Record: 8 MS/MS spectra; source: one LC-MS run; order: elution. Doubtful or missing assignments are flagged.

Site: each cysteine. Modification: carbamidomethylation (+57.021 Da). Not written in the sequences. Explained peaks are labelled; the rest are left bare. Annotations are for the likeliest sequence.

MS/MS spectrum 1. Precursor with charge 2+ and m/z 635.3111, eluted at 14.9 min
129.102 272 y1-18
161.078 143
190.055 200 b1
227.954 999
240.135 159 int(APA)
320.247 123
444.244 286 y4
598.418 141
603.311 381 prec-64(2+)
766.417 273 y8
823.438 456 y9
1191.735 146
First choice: [Acetyl]-M[Oxidation]EKGPGPAPAEK
Conf.: 0.90
Competing matches: none found
PTMs: acetylation on the N-terminus and oxidation on M1
Cleavages seen: 4 of 11
Neutral mass: 1268.608 Da

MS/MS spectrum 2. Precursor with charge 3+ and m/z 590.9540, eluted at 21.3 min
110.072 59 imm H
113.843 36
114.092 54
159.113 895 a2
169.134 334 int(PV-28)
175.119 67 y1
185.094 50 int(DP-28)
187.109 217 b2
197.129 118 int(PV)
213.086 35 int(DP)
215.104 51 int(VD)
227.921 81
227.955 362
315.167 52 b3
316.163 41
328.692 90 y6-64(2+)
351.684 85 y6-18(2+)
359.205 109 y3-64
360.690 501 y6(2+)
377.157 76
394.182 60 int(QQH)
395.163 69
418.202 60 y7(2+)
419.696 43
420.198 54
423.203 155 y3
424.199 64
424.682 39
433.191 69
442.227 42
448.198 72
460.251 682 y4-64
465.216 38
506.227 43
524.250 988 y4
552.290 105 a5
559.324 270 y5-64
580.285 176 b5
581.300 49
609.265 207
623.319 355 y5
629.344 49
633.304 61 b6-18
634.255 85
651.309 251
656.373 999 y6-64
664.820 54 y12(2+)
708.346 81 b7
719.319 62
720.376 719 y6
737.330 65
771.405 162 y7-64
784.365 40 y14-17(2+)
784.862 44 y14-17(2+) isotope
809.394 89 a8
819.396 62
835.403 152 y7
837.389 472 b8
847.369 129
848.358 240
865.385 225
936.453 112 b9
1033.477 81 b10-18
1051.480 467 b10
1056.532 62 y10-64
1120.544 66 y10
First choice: SVQQHAGEVDPVTTM[Oxidation]R
Conf.: 0.99
Competing matches: none found
PTMs: oxidation on M15
Cleavages seen: 13 of 15
Neutral mass: 1769.840 Da

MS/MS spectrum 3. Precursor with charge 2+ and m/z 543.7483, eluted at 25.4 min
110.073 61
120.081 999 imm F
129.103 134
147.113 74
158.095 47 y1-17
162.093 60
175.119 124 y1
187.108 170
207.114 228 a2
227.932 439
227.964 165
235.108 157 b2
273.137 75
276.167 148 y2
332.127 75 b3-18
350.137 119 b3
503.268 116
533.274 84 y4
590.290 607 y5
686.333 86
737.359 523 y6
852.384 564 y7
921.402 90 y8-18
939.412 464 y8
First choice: FSDFGQETR
Conf.: 0.99
Competing matches: none found
PTMs: none
Cleavages seen: 7 of 8
Neutral mass: 1085.482 Da

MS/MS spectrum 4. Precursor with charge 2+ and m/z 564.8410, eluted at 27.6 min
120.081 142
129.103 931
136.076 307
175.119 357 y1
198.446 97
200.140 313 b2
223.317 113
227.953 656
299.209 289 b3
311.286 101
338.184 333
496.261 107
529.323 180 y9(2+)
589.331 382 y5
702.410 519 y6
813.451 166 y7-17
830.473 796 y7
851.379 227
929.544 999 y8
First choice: AKVQLSVVER
Conf.: 0.99
Competing matches: none found
PTMs: none
Cleavages seen: 6 of 9
Neutral mass: 1127.667 Da

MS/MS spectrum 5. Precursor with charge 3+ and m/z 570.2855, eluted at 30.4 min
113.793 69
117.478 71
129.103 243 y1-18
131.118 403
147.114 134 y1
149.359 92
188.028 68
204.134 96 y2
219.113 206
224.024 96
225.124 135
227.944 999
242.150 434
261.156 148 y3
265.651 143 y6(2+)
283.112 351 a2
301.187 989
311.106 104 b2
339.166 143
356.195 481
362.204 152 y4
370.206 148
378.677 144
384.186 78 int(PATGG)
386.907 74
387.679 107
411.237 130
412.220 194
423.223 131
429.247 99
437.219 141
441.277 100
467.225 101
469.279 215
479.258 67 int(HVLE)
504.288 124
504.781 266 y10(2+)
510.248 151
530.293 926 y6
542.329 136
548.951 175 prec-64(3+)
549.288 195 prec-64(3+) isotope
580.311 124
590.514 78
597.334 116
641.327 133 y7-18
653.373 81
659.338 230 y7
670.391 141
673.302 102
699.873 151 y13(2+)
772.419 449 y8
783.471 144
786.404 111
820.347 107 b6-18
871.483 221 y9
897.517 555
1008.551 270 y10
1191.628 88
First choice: M[Oxidation]YFDKHVLEPATGGK
Conf.: 0.99
Competing matches: none found
PTMs: oxidation on M1
Cleavages seen: 10 of 14
Neutral mass: 1707.835 Da
Probably mixed in: LQNLQLQPGK, charge 2, m/z 569.83; its peaks: 242.150 -> b2, 301.187 -> y3, 356.195 -> b3, 429.247 -> y4, 469.279 -> b4, 542.329 -> y5, 597.334 -> b5, 670.391 -> y6, 783.471 -> y7, 897.517 -> y8

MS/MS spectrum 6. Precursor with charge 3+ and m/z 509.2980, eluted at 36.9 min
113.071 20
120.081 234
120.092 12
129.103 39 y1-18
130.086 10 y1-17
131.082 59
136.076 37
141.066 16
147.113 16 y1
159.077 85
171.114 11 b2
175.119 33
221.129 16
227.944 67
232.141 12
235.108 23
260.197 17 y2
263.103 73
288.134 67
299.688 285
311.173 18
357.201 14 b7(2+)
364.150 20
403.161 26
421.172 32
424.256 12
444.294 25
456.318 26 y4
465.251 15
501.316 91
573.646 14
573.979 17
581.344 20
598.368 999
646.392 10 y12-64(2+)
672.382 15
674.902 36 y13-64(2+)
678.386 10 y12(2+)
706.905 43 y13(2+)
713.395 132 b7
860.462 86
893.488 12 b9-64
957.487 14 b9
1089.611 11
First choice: IGGVTERM[Oxidation]PIPVIK
Conf.: 0.90
Competing matches: none found
PTMs: oxidation on M8
Cleavages seen: 7 of 13
Neutral mass: 1524.872 Da

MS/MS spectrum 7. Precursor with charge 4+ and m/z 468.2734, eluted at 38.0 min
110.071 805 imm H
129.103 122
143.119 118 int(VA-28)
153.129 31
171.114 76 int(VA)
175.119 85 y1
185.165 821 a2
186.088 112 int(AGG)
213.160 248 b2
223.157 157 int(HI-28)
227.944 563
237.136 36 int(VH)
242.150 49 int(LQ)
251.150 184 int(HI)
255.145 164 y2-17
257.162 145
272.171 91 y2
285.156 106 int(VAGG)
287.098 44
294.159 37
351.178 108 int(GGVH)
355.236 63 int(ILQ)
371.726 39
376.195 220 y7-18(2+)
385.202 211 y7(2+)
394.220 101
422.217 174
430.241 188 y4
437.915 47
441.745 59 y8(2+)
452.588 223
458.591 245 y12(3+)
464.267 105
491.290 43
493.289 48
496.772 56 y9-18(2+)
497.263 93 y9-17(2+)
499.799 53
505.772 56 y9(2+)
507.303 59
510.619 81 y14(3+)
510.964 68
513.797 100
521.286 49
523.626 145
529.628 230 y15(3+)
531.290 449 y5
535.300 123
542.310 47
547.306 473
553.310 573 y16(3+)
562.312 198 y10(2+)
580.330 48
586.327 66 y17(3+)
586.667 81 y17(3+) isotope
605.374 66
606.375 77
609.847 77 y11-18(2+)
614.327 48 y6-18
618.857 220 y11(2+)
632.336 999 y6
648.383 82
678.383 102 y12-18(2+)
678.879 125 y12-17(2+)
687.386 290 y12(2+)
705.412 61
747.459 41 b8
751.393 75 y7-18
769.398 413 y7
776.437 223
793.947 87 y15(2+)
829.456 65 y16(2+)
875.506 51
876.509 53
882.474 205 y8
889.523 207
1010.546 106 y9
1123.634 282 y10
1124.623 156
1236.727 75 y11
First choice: IVAGGVHILQLHTTSAPR
Conf.: 0.99
Competing matches: none found
PTMs: none
Cleavages seen: 15 of 17
Neutral mass: 1869.064 Da

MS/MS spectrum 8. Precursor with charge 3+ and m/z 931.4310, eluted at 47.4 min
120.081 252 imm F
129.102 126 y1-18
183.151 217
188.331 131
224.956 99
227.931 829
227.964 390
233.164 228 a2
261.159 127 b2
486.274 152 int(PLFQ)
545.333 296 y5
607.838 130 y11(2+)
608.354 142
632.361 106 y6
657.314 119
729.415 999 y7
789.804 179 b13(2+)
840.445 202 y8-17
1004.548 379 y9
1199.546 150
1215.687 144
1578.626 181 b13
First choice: FIMDGWHDM[Oxidation]DAENPLFQPSPTLSK
Conf.: 0.45
Competing matches: FIM[Oxidation]DGWHDMDAENPLFQPSPTLSK (prob. 0.45)
Neutral mass: 2791.271 Da

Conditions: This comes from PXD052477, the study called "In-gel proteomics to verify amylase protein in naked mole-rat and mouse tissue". Species listed for the study: Mus musculus and Heterocephalus glaber. Sample details: extract: in-gel tryptic digest. Protein digestion was performed with trypsin. Fragment spectra were generated by HCD and measured on Orbitrap Exploris 480.